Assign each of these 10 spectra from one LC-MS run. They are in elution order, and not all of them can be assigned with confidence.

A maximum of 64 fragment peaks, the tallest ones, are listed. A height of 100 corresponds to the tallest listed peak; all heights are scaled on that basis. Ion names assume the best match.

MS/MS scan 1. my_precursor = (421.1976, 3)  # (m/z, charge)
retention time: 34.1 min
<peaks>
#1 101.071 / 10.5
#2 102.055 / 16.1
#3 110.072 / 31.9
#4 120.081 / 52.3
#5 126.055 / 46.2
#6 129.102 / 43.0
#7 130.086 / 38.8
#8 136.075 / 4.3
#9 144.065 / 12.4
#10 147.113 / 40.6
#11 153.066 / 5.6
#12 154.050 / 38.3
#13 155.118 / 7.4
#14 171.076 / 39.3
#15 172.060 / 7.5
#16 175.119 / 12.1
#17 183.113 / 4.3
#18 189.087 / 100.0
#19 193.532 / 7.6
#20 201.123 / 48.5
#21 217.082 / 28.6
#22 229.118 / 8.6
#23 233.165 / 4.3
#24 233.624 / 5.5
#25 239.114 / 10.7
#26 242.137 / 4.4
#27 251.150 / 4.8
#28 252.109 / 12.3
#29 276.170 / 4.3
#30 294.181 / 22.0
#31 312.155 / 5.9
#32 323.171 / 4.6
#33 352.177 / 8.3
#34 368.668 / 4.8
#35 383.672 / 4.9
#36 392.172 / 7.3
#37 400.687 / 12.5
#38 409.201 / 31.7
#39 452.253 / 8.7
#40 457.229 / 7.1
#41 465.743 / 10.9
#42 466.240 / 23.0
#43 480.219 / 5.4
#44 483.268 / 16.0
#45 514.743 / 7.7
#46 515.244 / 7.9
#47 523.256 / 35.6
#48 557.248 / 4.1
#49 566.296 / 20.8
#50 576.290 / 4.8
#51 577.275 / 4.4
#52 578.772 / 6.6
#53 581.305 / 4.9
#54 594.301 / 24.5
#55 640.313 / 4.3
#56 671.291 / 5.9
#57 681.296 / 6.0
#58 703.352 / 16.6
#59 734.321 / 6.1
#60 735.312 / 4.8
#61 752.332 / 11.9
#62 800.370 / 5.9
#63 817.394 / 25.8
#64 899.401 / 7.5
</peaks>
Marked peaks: 102.055 = E immonium, 110.072 = H immonium, 120.081 = F immonium, 129.102 = y1-H2O, 130.086 = y1-NH3, 147.113 = y1, 183.113 = y3^2+, 189.087 = a2, 201.123 = internal-N(+0.98)I-CO, 217.082 = b2, 229.118 = internal-N(+0.98)I, 252.109 = internal-NH, 276.170 = y2-H2O, 294.181 = y2, 352.177 = y6^2+, 400.687 = y7-NH3^2+, 409.201 = y7^2+, 452.253 = y4, 457.229 = y8-NH3^2+, 465.743 = y8^2+, 480.219 = internal-N(+0.98)INH, 514.743 = y9-NH3^2+, 515.244 = y9-NH3^2+ isotope, 523.256 = y9^2+, 566.296 = y5, 578.772 = y10-H2O^2+, 703.352 = y6, 800.370 = y7-NH3, 817.394 = y7
Assignment: SEN(+0.98)INHNSAFK, probability 99%
Formula: C53H80N16O20
Share of listed intensity explained: 64%
Organism: Homo sapiens
Observed mass: 1260.571 Da

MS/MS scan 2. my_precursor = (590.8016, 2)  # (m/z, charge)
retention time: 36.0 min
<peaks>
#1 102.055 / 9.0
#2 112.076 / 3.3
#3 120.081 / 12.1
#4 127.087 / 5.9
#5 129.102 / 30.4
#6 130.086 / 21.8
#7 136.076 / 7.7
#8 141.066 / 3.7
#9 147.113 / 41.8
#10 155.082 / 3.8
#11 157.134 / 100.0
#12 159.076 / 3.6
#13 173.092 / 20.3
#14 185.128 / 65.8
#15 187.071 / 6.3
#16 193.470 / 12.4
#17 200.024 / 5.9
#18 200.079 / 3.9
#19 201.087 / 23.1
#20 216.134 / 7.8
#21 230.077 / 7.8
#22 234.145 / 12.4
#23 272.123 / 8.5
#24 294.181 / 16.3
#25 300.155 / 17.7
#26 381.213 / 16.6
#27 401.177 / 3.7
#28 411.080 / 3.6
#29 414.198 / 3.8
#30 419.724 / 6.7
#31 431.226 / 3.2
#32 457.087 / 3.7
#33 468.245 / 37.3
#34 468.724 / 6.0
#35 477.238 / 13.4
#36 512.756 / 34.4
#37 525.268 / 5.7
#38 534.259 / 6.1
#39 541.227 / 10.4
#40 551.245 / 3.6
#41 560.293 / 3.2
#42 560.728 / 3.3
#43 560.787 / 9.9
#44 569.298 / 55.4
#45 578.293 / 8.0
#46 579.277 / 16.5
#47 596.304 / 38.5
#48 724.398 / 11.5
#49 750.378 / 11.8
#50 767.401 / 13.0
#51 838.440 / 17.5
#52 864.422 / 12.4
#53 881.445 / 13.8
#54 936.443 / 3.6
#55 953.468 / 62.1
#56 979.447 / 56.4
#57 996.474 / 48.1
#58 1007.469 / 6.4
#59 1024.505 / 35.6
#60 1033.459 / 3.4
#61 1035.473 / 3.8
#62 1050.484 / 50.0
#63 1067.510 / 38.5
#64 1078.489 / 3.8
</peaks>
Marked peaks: 120.081 = F immonium, 129.102 = y1-H2O, 130.086 = y1-NH3, 147.113 = y1, 157.134 = a2, 159.076 = internal-AD-CO, 185.128 = b2, 187.071 = internal-AD, 230.077 = internal-DN, 294.181 = y2, 300.155 = b3, 381.213 = y3, 401.177 = internal-DNK(+43.01), 414.198 = b4, 468.245 = y4, 534.259 = y9^2+, 578.293 = y5-H2O, 579.277 = y5-NH3, 596.304 = y5, 750.378 = y6-NH3, 767.401 = y6, 864.422 = y7-NH3, 881.445 = y7, 979.447 = y8-NH3, 996.474 = y8, 1050.484 = y9-NH3, 1067.510 = y9
Assignment: IADNK(+43.01)QSSFK, probability 80% / (+43.01)-IADNKQSSFK, probability 20%
Organism: Homo sapiens
Observed mass: 1179.589 Da

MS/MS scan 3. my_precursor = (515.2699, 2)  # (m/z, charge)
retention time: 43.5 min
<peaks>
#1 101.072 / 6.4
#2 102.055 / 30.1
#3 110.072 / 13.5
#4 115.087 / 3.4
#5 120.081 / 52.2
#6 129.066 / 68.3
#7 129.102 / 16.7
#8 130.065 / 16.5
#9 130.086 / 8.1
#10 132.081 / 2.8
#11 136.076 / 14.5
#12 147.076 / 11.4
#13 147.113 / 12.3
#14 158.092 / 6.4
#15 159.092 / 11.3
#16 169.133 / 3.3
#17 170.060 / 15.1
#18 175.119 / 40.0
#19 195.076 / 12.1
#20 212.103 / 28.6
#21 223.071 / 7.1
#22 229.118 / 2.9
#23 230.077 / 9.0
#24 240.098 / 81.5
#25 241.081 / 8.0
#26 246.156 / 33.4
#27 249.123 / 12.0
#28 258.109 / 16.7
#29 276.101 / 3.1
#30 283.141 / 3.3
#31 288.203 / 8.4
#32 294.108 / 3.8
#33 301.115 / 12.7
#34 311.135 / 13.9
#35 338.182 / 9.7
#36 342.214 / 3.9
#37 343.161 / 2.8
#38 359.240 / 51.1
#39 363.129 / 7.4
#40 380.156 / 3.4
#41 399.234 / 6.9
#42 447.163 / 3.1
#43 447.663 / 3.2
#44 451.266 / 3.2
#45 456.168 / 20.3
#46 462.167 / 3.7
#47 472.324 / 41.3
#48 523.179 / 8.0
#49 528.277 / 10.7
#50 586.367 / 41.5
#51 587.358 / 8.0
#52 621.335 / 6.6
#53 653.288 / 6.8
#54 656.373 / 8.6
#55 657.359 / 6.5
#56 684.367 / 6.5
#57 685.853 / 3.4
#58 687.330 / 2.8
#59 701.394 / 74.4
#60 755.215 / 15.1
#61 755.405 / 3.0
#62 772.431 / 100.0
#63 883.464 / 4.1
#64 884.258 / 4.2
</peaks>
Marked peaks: 101.072 = Q immonium, 102.055 = a1, 158.092 = y1-NH3, 175.119 = y1, 230.077 = internal-N(+0.98)N, 240.098 = b2-H2O, 241.081 = b2-NH3, 246.156 = y2, 258.109 = b2, 301.115 = internal-AN(+0.98)N, 311.135 = b3-H2O, 342.214 = y3-NH3, 343.161 = internal-N(+0.98)NI, 359.240 = y3, 472.324 = y4, 586.367 = y5, 653.288 = b6-H2O, 684.367 = y6-NH3, 701.394 = y6, 755.405 = y7-NH3, 772.431 = y7, 883.464 = y8-NH3
Assignment: EQAN(+0.98)NILAR, probability 90% / EQANN(+0.98)ILAR, probability 5%
Formula: C42H72N14O16
Share of listed intensity explained: 56%
Organism: Homo sapiens
Observed mass: 1028.525 Da

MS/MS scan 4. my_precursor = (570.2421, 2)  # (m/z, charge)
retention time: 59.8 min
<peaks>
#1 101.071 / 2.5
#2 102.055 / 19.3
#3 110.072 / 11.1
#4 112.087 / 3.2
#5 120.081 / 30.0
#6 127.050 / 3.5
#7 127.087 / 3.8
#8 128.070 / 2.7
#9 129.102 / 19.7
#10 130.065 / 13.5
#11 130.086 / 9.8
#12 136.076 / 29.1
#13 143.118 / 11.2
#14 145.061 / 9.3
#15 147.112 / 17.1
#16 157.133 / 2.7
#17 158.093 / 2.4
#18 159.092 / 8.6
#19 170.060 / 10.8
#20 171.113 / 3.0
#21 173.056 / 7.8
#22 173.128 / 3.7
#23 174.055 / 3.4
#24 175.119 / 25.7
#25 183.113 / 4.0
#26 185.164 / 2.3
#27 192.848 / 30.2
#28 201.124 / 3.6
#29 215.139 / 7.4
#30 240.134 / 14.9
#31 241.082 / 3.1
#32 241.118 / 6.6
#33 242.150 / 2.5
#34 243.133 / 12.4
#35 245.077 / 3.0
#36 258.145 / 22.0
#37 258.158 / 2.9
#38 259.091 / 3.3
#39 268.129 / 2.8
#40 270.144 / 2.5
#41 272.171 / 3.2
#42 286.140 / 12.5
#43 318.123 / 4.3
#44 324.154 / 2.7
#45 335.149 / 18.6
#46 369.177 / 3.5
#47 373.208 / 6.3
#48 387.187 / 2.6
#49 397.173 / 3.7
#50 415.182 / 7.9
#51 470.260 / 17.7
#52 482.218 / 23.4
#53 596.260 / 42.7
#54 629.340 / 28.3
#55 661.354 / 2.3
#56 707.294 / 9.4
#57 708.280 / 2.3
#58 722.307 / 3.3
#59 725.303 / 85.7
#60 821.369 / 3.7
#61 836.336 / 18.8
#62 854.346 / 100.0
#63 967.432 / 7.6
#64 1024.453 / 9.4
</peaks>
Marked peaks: 102.055 = E immonium, 112.087 = R-NH3 immonium, 120.081 = F immonium, 143.118 = internal-GL-CO, 145.061 = a2, 158.093 = y1-NH3, 171.113 = internal-GL, 173.056 = b2, 175.119 = y1, 215.139 = internal-LE-CO, 241.082 = internal-EE-H2O, 243.133 = internal-LE, 258.145 = a3, 259.091 = internal-EE, 268.129 = b3-H2O, 286.140 = b3, 318.123 = y2-NH3, 335.149 = y2, 387.187 = a4, 397.173 = b4-H2O, 415.182 = b4, 482.218 = y3, 596.260 = y4, 707.294 = y5-H2O, 708.280 = y5-NH3, 725.303 = y5, 836.336 = y6-H2O, 854.346 = y6, 967.432 = y7, 1024.453 = y8
Assignment: N(+0.98)GLEENFC(+57.02)R, probability 99%
Formula: C46H70N14O18S
Share of listed intensity explained: 64%
Observed mass: 1138.470 Da

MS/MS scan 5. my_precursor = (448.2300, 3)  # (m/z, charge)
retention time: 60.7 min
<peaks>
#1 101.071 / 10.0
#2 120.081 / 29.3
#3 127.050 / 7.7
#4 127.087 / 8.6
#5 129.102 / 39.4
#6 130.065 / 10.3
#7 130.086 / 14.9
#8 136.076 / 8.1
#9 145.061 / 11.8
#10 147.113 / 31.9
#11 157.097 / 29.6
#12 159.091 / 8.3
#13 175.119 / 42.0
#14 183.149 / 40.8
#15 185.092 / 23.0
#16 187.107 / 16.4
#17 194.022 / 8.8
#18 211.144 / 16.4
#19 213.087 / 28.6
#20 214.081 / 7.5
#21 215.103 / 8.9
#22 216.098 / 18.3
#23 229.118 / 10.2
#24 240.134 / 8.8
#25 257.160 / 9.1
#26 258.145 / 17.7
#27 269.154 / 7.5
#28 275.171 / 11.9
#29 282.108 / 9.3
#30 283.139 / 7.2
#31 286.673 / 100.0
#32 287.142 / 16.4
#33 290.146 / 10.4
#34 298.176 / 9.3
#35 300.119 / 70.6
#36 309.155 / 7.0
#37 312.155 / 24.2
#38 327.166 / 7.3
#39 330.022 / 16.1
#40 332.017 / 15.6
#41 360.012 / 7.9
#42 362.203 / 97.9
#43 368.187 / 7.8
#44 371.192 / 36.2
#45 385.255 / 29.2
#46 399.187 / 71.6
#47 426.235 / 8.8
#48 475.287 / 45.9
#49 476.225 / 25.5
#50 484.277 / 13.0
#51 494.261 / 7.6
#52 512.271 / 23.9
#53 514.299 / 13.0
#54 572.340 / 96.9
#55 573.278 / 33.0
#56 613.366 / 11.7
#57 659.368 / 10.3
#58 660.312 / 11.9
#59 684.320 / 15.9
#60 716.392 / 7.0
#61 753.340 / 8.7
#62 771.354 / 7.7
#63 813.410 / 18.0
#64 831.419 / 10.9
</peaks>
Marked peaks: 101.071 = Q immonium, 127.050 = internal-GS-H2O, 129.102 = y1-H2O, 130.086 = y1-NH3, 145.061 = internal-GS, 147.113 = y1, 157.097 = a2, 183.149 = internal-PI-CO, 185.092 = b2, 187.107 = internal-DV-CO, 211.144 = internal-PI, 213.087 = internal-PD, 215.103 = internal-DV, 216.098 = internal-SQ, 229.118 = internal-IN(+0.98), 257.160 = y2-H2O, 258.145 = y2-NH3, 275.171 = y2, 282.108 = b3-H2O, 286.673 = y5^2+, 298.176 = internal-SPI, 300.119 = b3, 312.155 = internal-PDV, 362.203 = y3, 371.192 = a4, 399.187 = b4, 426.235 = internal-PISQ, 475.287 = y4, 484.277 = a5, 494.261 = b5-H2O, 512.271 = b5, 572.340 = y5, 659.368 = y6, 684.320 = b7, 716.392 = y7, 753.340 = b8-H2O, 771.354 = b8, 813.410 = y8-H2O, 831.419 = y8
Assignment: SPDVIN(+0.98)GSPISQK, probability 90%
Formula: C57H95N15O22
Share of listed intensity explained: 74%
Organism: Homo sapiens
Observed mass: 1341.668 Da

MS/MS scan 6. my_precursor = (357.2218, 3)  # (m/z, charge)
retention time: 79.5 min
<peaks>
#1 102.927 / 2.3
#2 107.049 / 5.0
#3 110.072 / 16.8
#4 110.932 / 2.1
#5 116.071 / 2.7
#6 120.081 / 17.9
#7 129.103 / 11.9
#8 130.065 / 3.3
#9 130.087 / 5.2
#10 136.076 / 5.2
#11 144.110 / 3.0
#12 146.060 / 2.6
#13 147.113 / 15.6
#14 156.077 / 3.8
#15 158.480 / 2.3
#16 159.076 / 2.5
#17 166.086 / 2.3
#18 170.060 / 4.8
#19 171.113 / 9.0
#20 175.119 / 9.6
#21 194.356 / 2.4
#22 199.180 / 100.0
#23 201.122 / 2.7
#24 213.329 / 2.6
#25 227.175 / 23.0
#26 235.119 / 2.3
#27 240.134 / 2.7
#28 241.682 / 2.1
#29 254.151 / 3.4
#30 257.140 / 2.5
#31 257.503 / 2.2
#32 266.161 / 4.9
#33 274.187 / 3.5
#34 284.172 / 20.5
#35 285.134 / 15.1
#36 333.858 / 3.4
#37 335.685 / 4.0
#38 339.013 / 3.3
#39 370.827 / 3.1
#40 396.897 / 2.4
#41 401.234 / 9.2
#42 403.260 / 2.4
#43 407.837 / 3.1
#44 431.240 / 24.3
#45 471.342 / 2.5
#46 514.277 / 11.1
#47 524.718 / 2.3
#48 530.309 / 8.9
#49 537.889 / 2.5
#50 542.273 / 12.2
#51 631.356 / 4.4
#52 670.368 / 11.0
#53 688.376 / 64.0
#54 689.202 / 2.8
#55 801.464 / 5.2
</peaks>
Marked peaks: 110.072 = H immonium, 120.081 = F immonium, 129.103 = y1-H2O, 130.087 = y1-NH3, 147.113 = y1, 159.076 = internal-GT, 171.113 = internal-IG, 199.180 = internal-LI-CO, 201.122 = internal-TV, 227.175 = internal-LI, 257.140 = internal-FH-CO, 266.161 = y2-H2O, 284.172 = y2, 285.134 = internal-FH, 335.685 = y6-H2O^2+, 401.234 = y7^2+, 431.240 = y3, 530.309 = y4, 631.356 = y5, 670.368 = y6-H2O, 688.376 = y6, 801.464 = y7
Assignment: (+42.01)-LLIGTVFHK, probability 75% / (+42.01)-ILIGTVFHK, probability 15%
Observed mass: 1068.644 Da

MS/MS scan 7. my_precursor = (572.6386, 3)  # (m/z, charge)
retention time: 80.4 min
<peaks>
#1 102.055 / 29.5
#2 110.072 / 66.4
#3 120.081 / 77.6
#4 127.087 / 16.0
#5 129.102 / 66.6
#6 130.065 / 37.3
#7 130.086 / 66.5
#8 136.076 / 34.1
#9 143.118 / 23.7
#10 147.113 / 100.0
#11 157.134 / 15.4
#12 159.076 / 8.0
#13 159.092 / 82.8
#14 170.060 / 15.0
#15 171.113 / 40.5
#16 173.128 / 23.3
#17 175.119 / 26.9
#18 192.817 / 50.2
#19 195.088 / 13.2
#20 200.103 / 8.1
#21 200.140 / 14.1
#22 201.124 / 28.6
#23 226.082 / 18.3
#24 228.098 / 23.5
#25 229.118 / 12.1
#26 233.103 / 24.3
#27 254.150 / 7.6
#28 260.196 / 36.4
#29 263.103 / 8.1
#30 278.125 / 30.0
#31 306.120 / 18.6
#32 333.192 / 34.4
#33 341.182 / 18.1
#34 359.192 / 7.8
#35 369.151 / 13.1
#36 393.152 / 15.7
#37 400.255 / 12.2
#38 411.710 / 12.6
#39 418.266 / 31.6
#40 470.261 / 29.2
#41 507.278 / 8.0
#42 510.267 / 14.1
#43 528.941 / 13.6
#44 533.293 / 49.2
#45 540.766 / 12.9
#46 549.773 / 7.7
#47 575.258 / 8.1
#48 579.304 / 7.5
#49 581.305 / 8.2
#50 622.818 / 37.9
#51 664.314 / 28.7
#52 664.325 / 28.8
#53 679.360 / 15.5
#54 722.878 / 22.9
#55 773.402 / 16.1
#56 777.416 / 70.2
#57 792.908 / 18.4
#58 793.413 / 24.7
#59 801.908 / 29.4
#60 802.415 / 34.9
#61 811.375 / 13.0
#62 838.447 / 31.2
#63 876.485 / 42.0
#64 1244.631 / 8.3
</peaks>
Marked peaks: 110.072 = H immonium, 129.102 = y1-H2O, 130.086 = y1-NH3, 143.118 = a2, 147.113 = y1, 159.076 = internal-GT, 171.113 = b2, 195.088 = internal-GH, 201.124 = y4-NH3^2+, 254.150 = b3-H2O, 260.196 = y2, 341.182 = b4-H2O, 359.192 = b4, 369.151 = internal-SSGH, 400.255 = y4-H2O, 411.710 = b9-H2O^2+, 418.266 = y4, 507.278 = y9^2+, 533.293 = y5, 579.304 = y11^2+, 622.818 = y12^2+, 679.360 = y13^2+, 722.878 = y14^2+, 773.402 = y15^2+, 777.416 = y7, 792.908 = y16-H2O^2+, 793.413 = y16-H2O^2+ isotope, 801.908 = y16^2+, 802.415 = y16^2+ isotope, 876.485 = y8, 1244.631 = y12
Assignment: LGTSLSSGHVLMN(+0.98)GTLK, probability 99%
Formula: C73H126N20O25S
Share of listed intensity explained: 54%
Organism: Homo sapiens
Observed mass: 1714.894 Da

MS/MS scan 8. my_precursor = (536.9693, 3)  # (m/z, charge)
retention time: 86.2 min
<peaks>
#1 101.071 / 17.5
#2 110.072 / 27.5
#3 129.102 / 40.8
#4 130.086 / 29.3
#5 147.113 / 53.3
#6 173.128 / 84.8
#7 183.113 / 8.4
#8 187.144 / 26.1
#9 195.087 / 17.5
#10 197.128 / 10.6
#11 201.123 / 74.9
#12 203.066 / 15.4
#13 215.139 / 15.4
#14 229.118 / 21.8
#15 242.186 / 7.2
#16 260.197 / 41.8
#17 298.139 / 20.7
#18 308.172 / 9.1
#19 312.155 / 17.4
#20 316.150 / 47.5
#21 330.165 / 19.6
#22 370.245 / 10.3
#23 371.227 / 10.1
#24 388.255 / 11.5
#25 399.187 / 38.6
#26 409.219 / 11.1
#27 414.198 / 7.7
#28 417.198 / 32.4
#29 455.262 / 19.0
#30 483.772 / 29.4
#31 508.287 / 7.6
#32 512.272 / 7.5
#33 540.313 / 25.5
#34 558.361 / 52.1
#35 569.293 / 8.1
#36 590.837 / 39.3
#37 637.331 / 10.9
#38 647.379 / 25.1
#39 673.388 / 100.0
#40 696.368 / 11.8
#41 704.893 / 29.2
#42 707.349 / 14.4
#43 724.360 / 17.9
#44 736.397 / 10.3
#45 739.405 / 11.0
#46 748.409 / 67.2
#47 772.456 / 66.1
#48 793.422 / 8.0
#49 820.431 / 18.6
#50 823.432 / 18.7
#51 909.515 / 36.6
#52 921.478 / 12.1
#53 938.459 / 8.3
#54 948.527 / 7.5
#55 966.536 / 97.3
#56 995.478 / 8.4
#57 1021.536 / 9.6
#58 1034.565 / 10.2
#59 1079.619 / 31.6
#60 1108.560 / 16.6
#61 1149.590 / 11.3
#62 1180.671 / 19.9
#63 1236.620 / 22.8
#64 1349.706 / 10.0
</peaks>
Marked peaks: 101.071 = Q immonium, 110.072 = H immonium, 129.102 = y1-H2O, 130.086 = y1-NH3, 147.113 = y1, 173.128 = a2, 183.113 = b2-H2O, 187.144 = internal-LT-CO, 195.087 = internal-GH, 197.128 = internal-LT-H2O, 201.123 = b2, 203.066 = internal-SD, 215.139 = internal-LT, 229.118 = internal-DL, 242.186 = y2-H2O, 260.197 = y2, 298.139 = b3-H2O, 308.172 = internal-LGH, 312.155 = internal-DLT-H2O, 316.150 = b3, 330.165 = internal-DLT, 370.245 = y3-H2O, 371.227 = y3-NH3, 388.255 = y3, 409.219 = internal-TLGH, 414.198 = internal-N(+0.98)GLQ, 417.198 = internal-SDLT, 455.262 = y8^2+, 483.772 = y9^2+, 512.272 = b5-H2O, 540.313 = y10^2+, 558.361 = y5, 590.837 = y11^2+, 647.379 = y12^2+, 673.388 = y6, 704.893 = y13^2+, 739.405 = y14-H2O^2+, 748.409 = y14^2+, 772.456 = y7, 909.515 = y8, 966.536 = y9, 1079.619 = y10, 1108.560 = b11, 1180.671 = y11, 1349.706 = b13
Assignment: ISDLTLGHVN(+0.98)GLQLK, probability 99%
Formula: C71H121N19O23
Share of listed intensity explained: 84%
Organism: Homo sapiens
Observed mass: 1607.886 Da

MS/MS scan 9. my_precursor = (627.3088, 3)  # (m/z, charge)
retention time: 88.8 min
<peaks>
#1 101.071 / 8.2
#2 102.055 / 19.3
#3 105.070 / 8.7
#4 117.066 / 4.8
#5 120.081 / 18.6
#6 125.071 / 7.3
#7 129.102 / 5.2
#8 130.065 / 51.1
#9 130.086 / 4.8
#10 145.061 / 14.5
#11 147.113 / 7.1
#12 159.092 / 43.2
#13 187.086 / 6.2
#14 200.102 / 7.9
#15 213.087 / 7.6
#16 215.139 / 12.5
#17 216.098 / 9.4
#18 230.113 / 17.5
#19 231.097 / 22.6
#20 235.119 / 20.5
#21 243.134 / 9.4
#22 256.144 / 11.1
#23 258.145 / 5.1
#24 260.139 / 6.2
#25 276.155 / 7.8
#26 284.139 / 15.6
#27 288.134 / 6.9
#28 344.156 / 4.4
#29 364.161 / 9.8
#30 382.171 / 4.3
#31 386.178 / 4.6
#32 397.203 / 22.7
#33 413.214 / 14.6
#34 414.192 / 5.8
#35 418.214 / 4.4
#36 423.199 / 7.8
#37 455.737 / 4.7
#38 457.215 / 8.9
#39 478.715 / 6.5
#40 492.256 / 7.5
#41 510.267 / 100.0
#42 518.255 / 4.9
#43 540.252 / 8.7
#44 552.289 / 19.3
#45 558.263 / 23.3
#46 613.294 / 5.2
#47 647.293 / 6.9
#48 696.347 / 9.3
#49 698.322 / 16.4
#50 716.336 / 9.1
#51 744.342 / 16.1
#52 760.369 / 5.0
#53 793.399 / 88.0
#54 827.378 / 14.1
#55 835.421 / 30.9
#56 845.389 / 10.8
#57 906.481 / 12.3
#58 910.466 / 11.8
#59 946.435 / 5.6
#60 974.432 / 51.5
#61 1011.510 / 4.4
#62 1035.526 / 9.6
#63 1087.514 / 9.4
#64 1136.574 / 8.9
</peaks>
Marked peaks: 101.071 = Q immonium, 102.055 = a1, 129.102 = y1-H2O, 130.086 = y1-NH3, 147.113 = y1, 159.092 = W immonium, 200.102 = internal-AQ, 213.087 = internal-TE-H2O, 215.139 = internal-EL-CO, 230.113 = a3, 231.097 = internal-TE, 235.119 = internal-PH, 243.134 = internal-EL, 256.144 = internal-PW-CO, 258.145 = y2-H2O, 260.139 = internal-TW-CO, 276.155 = y2, 284.139 = internal-PW, 288.134 = internal-TW, 364.161 = internal-PHE, 397.203 = y6^2+, 413.214 = y3, 492.256 = y4-H2O, 510.267 = y4, 518.255 = internal-PWPH, 647.293 = internal-PWPHE, 696.347 = y5, 793.399 = y6, 906.481 = y7, 1035.526 = y8, 1087.514 = b10, 1136.574 = y9
Assignment: (+42.01)-SGAQATWTELPWPHEK, probability 90%
Formula: C86H122N22O26
Share of listed intensity explained: 57%
Organism: Homo sapiens
Observed mass: 1878.905 Da

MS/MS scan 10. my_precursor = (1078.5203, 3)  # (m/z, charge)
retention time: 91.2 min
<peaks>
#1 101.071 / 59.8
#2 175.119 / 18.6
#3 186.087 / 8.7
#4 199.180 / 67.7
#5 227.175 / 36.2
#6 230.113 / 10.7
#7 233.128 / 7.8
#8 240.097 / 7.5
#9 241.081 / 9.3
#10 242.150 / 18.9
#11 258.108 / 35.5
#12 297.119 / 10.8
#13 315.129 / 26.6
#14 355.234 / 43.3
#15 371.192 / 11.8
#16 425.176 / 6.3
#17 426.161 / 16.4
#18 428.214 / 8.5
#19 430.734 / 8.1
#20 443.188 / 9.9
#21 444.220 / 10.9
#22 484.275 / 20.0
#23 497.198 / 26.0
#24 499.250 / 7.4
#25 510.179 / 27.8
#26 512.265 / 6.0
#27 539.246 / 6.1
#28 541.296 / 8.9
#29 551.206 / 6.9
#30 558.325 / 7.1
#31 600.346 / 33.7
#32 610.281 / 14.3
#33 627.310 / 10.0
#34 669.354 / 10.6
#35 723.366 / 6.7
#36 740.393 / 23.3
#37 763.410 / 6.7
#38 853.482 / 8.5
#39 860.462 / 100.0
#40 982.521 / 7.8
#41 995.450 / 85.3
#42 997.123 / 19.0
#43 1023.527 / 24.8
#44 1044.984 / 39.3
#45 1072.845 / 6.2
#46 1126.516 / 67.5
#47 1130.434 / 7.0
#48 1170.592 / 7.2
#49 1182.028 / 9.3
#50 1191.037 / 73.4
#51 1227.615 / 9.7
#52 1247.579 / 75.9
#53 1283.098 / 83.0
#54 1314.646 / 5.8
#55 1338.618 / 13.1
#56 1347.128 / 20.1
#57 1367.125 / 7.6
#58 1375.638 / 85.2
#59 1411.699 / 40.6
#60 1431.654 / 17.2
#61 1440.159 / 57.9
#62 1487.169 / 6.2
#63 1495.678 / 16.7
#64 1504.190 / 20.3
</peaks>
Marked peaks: 101.071 = Q immonium, 175.119 = y1, 186.087 = internal-GQ, 199.180 = a2, 227.175 = b2, 230.113 = internal-QE-CO, 240.097 = internal-QE-H2O, 242.150 = internal-LQ, 258.108 = internal-QE, 297.119 = internal-QEG-H2O, 315.129 = internal-QEG, 355.234 = b3, 371.192 = internal-LQE, 428.214 = internal-LQEG, 443.188 = internal-QEGQ, 484.275 = b4, 541.296 = b5, 669.354 = b6, 723.366 = b7-NH3, 740.393 = b7, 853.482 = b8, 982.521 = b9, 995.450 = y16^2+, 1044.984 = y17^2+, 1072.845 = precursor-NH3^3+, 1126.516 = y18^2+, 1182.028 = y19-H2O^2+, 1191.037 = y19^2+, 1227.615 = b11-NH3, 1247.579 = y20^2+, 1283.098 = y21^2+, 1338.618 = y22-NH3^2+, 1347.128 = y22^2+, 1367.125 = y23-NH3^2+, 1375.638 = y23^2+, 1431.654 = y24-NH3^2+, 1440.159 = y24^2+, 1495.678 = y25-NH3^2+, 1504.190 = y25^2+
Assignment: LLQEGQALEYVC(+57.02)PSGFYPYPVQ(+0.98)TRTC(+57.02)R, probability 90%
Formula: C144H217N37O44S2
Share of listed intensity explained: 73%
Organism: Homo sapiens
Observed mass: 3232.539 Da

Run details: Sample: Homo sapiens. Development of a rapid single-run LC-MS workflow (plasma proteome profiling) to quantify hundreds of plasma proteomes, including from finger-prick blood, with 20 min gradients. Runs include reproducibility replicates, repeated sampling of individuals over days and times of day, serum from individuals over time, dilution and contamination tests, and pre-fractionated plasma for a deep reference proteome. Sample details: extract: depleted plasma, basic reversed-phase peptide fraction; fraction: 2. The digesting enzyme was trypsin. Peptide fragmentation: HCD.